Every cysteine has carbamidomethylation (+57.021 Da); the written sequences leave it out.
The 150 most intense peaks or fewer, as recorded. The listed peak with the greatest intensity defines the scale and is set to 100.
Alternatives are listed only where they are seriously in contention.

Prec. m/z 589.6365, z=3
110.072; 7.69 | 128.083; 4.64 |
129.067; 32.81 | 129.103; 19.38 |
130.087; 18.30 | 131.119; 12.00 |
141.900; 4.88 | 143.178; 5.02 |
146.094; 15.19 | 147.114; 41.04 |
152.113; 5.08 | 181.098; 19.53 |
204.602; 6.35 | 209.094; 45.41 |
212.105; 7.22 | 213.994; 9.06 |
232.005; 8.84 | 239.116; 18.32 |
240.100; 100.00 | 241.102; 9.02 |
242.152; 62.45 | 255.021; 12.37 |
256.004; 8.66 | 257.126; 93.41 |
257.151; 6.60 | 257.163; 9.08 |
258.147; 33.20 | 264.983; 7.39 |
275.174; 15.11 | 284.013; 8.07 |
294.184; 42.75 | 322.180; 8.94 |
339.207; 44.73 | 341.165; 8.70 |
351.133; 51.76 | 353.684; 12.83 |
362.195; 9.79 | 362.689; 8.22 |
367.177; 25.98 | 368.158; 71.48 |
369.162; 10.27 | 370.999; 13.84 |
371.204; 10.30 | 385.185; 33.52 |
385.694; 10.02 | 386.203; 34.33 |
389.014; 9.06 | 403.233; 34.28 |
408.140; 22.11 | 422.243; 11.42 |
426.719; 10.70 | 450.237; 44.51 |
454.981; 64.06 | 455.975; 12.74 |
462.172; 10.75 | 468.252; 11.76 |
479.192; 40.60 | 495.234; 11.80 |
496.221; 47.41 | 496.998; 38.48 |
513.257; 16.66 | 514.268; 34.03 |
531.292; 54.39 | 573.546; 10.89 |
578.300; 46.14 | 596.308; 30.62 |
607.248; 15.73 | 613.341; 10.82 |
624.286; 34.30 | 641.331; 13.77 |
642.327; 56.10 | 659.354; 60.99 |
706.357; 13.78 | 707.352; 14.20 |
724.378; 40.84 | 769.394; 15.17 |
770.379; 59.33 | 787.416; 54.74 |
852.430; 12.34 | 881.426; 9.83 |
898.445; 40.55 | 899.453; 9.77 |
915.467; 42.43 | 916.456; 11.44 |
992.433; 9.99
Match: PLQQ[Deamidated]QQQQQQQQQK, 70%; else PLQQQ[Deamidated]QQQQQQQQK, 25%
From protein: AT-rich interactive domain-containing protein 3B (ARID3B, Q8IVW6) | Location: 3-16 | Species: Homo sapiens
Peak identities (best match):
659.354 → y5
770.379 → y6-17
642.327 → y5-17
787.416 → y6
531.292 → y4
578.300 → b5-18
339.207 → b3
450.237 → b4-18
915.467 → y7
147.114 → y1
724.378 → b6
898.445 → y7-17
386.203 → y3-17
403.233 → y3
514.268 → y4-17
385.185 → internal QQQ
258.147 → y2-17
596.308 → b5
129.103 → y1-18
130.087 → y1-17
275.174 → y2
707.352 → b6-17
706.357 → b6-18
852.430 → b7
468.252 → b4
385.694 → y6-17^2
899.453 → y7-17+i
257.163 → y2-18
322.180 → b3-17

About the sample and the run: Biological source: Homo sapiens. Ions fragmented via HCD.